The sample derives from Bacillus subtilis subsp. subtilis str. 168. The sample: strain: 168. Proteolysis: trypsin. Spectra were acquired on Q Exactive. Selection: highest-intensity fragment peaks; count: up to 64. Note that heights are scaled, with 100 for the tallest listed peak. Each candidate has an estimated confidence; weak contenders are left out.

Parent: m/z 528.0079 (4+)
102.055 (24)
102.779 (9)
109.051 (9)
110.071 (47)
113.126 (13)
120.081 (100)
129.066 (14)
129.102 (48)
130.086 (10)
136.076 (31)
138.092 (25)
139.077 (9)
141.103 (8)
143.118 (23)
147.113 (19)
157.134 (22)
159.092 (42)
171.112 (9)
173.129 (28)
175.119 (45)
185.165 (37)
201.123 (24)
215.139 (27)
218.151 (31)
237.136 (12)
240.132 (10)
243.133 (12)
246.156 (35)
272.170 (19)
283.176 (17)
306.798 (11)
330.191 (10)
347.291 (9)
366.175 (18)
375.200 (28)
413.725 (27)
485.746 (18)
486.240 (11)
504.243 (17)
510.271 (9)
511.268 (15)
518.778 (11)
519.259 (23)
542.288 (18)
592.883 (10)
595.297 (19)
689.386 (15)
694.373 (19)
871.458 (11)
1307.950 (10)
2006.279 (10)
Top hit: ELDRHLHSLFQNDEEAR
ID confidence: high
Molecular formula: C89H137N29O31
Precursor error: -0.5 ppm
Explained intensity: 35%
Cleavages seen: 5 of 16
From protein: Phosphoserine phosphatase RsbP (rsbP, O07014)
Protein's organism: Bacillus subtilis
Peak assignments: 175.119 = y1 | 246.156 = y2 | 375.200 = y3 | 504.243 = y4 | 243.133 = b2 | 486.240 = y4-H2O | 485.746 = b8-H2O++ | 542.288 = b9-H2O++ | 102.055 = a1 | 215.139 = a2 | 110.071 = Imm-H | 120.081 = Imm-F